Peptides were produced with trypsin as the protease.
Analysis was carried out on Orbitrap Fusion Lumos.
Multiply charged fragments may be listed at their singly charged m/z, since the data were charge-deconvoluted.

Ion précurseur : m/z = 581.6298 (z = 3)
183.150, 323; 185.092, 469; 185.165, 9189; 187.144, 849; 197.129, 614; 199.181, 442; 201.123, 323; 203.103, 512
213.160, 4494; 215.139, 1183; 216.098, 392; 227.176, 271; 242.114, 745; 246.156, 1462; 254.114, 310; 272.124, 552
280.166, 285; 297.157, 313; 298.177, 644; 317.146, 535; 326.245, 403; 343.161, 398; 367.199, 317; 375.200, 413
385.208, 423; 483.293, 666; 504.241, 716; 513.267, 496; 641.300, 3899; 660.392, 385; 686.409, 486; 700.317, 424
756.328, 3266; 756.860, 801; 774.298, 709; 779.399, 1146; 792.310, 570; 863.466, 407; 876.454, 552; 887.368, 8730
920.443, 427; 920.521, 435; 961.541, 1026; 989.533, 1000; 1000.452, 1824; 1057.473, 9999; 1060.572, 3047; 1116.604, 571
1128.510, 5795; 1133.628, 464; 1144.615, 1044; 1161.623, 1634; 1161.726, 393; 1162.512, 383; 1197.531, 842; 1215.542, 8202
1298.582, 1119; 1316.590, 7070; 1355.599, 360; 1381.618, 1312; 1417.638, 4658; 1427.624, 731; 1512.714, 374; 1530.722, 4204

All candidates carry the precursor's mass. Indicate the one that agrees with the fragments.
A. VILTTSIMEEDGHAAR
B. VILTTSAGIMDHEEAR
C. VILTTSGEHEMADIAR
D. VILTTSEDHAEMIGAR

Answer: B

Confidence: 99%
What each peak is: internal TT-H2O at 185.092; a2 at 185.165; internal LT-CO at 187.144; internal LT-H2O at 197.129; internal IL-CO at 199.181; internal TT at 203.103; b2 at 213.160; internal LT at 215.139; internal SAG at 216.098; internal IL at 227.176; y2 at 246.156; internal TSAG at 317.146; b3 at 326.245; y3 at 375.200; y4 at 504.241; y5 at 641.300; b7 at 686.409; y13-H2O++ at 700.317; y6 at 756.328; y14-H2O++ at 756.860; y7 at 887.368; y8 at 1000.452; y9 at 1057.473; y10 at 1128.510; y11-H2O at 1197.531; y11 at 1215.542; y12-H2O at 1298.582; y12 at 1316.590; y13 at 1417.638; y14-H2O at 1512.714; y14 at 1530.722